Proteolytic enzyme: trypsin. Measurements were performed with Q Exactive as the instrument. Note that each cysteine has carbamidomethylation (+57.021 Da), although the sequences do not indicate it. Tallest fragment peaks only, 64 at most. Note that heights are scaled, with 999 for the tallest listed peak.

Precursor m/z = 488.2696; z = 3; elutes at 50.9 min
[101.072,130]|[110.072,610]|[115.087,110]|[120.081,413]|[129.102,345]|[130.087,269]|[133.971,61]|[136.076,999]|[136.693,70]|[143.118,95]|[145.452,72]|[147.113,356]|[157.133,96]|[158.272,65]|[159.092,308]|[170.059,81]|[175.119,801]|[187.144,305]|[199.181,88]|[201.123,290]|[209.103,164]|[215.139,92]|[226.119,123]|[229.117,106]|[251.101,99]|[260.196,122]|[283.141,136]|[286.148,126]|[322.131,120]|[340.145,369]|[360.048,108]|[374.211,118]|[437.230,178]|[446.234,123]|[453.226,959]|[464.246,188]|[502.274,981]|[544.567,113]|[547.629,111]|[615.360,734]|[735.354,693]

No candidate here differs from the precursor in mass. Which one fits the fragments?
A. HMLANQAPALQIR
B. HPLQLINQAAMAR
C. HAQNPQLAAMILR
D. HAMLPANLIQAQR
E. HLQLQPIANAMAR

D: HAMLPANLIQAQR. b and y ions matched: 2 for A, 1 for B, 2 for C, 8 for D and 1 for E.

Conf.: 99%
Assigned peaks: immonium Q 101.072 | immonium H 110.072 | y1 175.119 | b2 209.103 | internal PAN 283.141 | y2-NH3 286.148 | b3-H2O 322.131 | b3 340.145 | y3 374.211 | b4 453.226 | y4 502.274 | y5 615.360 | b7 735.354